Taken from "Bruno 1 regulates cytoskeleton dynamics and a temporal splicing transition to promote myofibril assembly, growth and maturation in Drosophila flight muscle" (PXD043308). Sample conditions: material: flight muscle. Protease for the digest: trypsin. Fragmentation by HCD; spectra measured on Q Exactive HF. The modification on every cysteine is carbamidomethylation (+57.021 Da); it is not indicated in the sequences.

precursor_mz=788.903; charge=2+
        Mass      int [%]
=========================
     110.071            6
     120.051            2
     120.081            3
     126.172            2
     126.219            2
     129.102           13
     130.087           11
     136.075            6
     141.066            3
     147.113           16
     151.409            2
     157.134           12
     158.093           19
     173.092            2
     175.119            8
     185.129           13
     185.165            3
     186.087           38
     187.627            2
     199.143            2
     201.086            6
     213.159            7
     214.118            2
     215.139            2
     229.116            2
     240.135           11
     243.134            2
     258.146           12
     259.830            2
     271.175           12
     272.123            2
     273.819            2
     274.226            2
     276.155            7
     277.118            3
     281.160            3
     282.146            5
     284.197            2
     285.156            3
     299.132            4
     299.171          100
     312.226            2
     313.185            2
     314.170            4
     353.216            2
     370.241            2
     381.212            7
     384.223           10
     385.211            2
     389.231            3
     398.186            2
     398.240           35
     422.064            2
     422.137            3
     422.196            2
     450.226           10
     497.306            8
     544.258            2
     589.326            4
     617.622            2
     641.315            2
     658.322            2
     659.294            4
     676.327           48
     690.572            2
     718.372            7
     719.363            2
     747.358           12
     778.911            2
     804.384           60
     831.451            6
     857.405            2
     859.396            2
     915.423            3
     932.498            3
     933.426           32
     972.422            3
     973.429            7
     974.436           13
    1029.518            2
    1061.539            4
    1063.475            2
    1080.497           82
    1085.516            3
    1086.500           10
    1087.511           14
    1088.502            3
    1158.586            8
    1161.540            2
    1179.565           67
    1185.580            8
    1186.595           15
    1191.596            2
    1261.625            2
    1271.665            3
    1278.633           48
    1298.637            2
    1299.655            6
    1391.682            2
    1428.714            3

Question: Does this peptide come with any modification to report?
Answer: No, none.

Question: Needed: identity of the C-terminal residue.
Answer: R, that is, arginine.

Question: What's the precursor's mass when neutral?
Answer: That works out to 1575.791 Da: (m/z − 1.00728) × 2.

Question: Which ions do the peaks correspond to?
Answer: 120.081 imm F; 157.134 internal-AI-CO; 158.093 a2; 175.119 y1; 185.129 internal-AI; 185.165 internal-IV-CO; 186.087 b2; 199.143 internal-VV; 213.159 internal-IV; 271.175 a3; 277.118 internal-FE; 281.160 b3-H2O; 282.146 b3-NH3; 284.197 internal-AIV; 299.171 b3; 312.226 internal-IVV; 381.212 b4-NH3; 398.240 b4; 450.226 y4; 497.306 b5; 658.322 y6-H2O; 659.294 y6-NH3; 676.327 y6; 747.358 y7; 804.384 y8; 915.423 y9-H2O; 933.426 y9; 1063.475 y10-NH3; 1080.497 y10; 1161.540 y11-H2O; 1179.565 y11; 1278.633 y12; 1298.637 b13-NH3

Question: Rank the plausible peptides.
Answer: NAIVVFEGAPETSSR, near certain, 99%

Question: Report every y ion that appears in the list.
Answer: y1, y4, y6, y7, y8, y9, y10, y11 and y12.

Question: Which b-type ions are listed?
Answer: b2, b3, b4 and b5.